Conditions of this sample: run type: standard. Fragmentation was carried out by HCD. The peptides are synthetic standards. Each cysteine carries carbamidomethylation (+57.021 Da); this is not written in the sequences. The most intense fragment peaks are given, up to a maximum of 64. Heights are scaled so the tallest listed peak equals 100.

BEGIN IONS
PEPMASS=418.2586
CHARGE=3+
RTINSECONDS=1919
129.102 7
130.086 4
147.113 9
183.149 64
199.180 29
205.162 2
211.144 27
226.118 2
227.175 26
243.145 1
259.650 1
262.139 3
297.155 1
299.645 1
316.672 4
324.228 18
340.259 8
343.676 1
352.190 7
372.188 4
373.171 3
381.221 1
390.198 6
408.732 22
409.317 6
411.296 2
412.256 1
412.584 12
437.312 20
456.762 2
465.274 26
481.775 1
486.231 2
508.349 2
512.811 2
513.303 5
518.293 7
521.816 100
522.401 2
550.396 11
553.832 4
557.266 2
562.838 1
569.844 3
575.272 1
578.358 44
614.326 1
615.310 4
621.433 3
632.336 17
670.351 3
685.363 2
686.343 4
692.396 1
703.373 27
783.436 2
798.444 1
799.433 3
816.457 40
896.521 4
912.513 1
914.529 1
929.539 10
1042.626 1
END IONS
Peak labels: [(147.11, "y1"), (262.14, "y2"), (390.20, "y3"), (518.29, "y4"), (259.65, "y4^2+"), (632.34, "y5"), (316.67, "y5^2+"), (703.37, "y6"), (352.19, "y6^2+"), (816.46, "y7"), (408.73, "y7^2+"), (929.54, "y8"), (465.27, "y8^2+"), (1042.63, "y9"), (521.82, "y9^2+"), (578.36, "y10^2+"), (211.14, "b2"), (324.23, "b3"), (437.31, "b4"), (550.40, "b5"), (621.43, "b6"), (553.83, "b10^2+"), (129.10, "y1-H2O"), (130.09, "y1-NH3"), (372.19, "y3-H2O"), (373.17, "y3-NH3"), (614.33, "y5-H2O"), (615.31, "y5-NH3"), (685.36, "y6-H2O"), (686.34, "y6-NH3"), (343.68, "y6-NH3^2+"), (798.44, "y7-H2O"), (799.43, "y7-NH3"), (912.51, "y8-NH3"), (456.76, "y8-NH3^2+"), (512.81, "y9-H2O^2+"), (513.30, "y9-NH3^2+"), (569.84, "y10-NH3^2+"), (183.15, "a2"), (409.32, "a4"), (522.40, "a5"), (412.26, "parent-H2O^3+"), (412.58, "parent-NH3^3+"), (199.18, "internal-IL-CO"), (227.18, "internal-IL"), (243.15, "internal-NK"), (340.26, "internal-ILI"), (411.30, "internal-LILA"), (486.23, "internal-NKQD")]
Proposed sequence: PILILANKQDK [0.99]
Molecular formula: C57H101N15O16 | Theoretical neutral mass: 1251.7551 Da | Precursor mass error: -0.9 ppm | Matched intensity: 96% | Precursor neutral mass: 1251.754 Da